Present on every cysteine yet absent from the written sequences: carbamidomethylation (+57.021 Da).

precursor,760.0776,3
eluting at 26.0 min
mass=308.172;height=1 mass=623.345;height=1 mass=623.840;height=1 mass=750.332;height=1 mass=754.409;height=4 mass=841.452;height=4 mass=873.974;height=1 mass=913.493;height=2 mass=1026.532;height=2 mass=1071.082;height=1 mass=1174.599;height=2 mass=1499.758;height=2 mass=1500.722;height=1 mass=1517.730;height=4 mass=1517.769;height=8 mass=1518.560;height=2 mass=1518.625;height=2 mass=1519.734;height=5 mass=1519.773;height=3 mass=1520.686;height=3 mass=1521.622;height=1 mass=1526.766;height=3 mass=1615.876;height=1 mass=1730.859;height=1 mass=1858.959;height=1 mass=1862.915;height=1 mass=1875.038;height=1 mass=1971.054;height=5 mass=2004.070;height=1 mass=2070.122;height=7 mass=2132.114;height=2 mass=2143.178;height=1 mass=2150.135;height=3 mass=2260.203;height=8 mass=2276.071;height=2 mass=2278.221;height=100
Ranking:
#1 HAVINQVGVDTQREVVKEEK (0.90)
Modifications: none
Elemental formula: C97H164N30O33
Monoisotopic mass: 2277.2077 Da
Precursor error: +1.4 ppm
Intensity explained: 66%
Bonds covered: 6 of 19
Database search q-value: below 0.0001
Residues whose order the peaks leave open: I4-Q6, V7-D10, T11-E19
Annotated peaks:
ion	m/z
y(10)++	623.345
y(14)	1615.876
y(17) +INQ	1971.054
y(18) +V	2070.122
y(19)++ +A	1071.082
b(3) +HAV	308.172
b(19)	2132.114
parent-NH3+++	754.409
parent	2278.221

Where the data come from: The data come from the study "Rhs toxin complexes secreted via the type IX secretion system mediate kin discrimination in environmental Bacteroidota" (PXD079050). The biological source of the sample is Chryseobacterium nematophagum. The sample: material: culture supernatant (secreted proteins); genotype: wild type; time: overnight culture; extract: TCA precipitation. Proteolysis was carried out with trypsin. Acquisition was done on timsTOF HT.